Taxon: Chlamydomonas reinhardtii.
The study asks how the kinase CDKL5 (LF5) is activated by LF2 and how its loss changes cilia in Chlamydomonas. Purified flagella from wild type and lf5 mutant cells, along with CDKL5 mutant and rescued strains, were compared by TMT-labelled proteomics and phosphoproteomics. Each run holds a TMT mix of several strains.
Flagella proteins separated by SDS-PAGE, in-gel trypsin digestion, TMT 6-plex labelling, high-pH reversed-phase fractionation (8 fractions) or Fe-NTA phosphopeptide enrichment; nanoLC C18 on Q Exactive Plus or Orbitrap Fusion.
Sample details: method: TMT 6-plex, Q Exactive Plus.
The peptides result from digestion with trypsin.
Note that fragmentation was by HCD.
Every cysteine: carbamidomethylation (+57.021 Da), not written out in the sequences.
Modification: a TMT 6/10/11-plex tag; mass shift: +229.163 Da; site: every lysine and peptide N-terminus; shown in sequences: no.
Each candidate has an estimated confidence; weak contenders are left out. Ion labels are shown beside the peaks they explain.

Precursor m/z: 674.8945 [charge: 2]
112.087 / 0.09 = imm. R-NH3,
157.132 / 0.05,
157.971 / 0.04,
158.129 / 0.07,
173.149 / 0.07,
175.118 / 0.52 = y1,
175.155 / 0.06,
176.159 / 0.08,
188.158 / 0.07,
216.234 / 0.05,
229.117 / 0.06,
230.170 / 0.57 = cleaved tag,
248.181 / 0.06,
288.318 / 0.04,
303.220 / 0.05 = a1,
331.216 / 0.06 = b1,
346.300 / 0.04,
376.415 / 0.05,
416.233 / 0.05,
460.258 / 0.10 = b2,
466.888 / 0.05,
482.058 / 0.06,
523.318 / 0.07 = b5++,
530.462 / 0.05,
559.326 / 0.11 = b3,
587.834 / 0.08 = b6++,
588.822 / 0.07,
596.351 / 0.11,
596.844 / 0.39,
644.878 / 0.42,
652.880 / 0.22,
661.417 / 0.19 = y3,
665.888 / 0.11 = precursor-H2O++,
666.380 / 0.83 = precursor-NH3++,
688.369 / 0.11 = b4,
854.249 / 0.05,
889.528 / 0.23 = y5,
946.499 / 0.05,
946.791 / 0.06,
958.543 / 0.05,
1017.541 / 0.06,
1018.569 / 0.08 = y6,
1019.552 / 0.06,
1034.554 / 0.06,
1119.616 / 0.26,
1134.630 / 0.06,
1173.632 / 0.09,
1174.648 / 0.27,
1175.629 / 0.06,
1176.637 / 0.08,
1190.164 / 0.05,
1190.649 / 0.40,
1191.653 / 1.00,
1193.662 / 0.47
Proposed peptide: TEVEKER [good]
Modified residues: only the fixed ones | Chemical formula: C52[13C]8H103N13[15N]2O19 | Calculated monoisotopic mass: 1347.7764 Da | Explained intensity: 38% | Cleavages seen: 6 of 6 | Protein: Cilia- and flagella-associated protein 58 central coiled coil domain-containing protein (CHLRE_13g584400v5, A8HUA7) | Location: 348-354 | Order taken from the database: none